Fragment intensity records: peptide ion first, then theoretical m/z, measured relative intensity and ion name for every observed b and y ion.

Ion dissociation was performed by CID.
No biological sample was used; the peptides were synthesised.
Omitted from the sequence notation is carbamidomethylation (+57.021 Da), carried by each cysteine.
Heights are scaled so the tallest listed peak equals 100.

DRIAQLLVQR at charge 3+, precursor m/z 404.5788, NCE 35
175.1190 36 y1
201.6266 9 y3^2+
228.6319 8 b4^2+
258.1686 33 y4^2+
272.1353 2 b2
292.6612 26 b5^2+
303.1775 32 y2
314.7107 18 y5^2+
349.2032 100 b6^2+
378.7400 36 y6^2+
385.2194 20 b3
455.2794 31 b8^2+
456.2565 12 b4
470.8005 1 y8^2+
515.3300 46 y4
519.3087 5 b9^2+
584.3151 24 b5
628.4141 18 y5
697.3992 56 b6
810.4832 7 b7

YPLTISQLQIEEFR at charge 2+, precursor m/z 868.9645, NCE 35
261.1234 2 b2
322.1874 10 y2
374.2074 4 b3
451.2299 8 y3
475.2551 6 b4
580.2725 18 y4
588.3392 7 b5
675.3712 2 b6
693.3566 18 y5
787.4329 15 y13^2+
803.4298 10 b7
821.4152 27 y6
916.5139 4 b8
934.4993 32 y7
1044.5724 6 b9
1062.5579 21 y8
1149.5898 100 y9
1157.6565 5 b10
1262.6740 30 y10
1286.6991 3 b11
1363.7216 29 y11
1415.7417 4 b12
1476.8057 10 y12
1562.8101 1 b13

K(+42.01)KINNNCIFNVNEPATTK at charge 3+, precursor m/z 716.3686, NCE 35
248.1605 4 y2
299.2078 3 b2
349.2082 4 y3
377.7140 3 b6^2+
380.6954 1 y7^2+
412.2918 6 b3
430.2296 2 y8^2+
457.7293 13 b7^2+
487.2511 4 y9^2+
514.2713 17 b8^2+
517.2980 46 y5
526.3348 2 b4
560.7853 19 y10^2+
587.8055 19 b9^2+
617.3273 8 y11^2+
640.3777 7 b5
644.8270 29 b10^2+
646.3406 21 y6
694.3612 100 b11^2+
697.3427 9 y12^2+
751.3826 16 b12^2+
754.4206 5 b6
760.3835 96 y7
815.9039 43 b13^2+
859.4520 25 y8
864.4303 2 b14^2+
868.4070 2 y15^2+
899.9489 7 b15^2+
914.4512 8 b7
924.9491 4 y16^2+
950.4727 14 b16^2+
973.4949 41 y9
988.9966 2 y17^2+
1000.9966 9 b17^2+
1027.5353 20 b8
1120.5634 50 y10
1174.6038 6 b9
1233.6473 6 y11
1288.6467 2 b10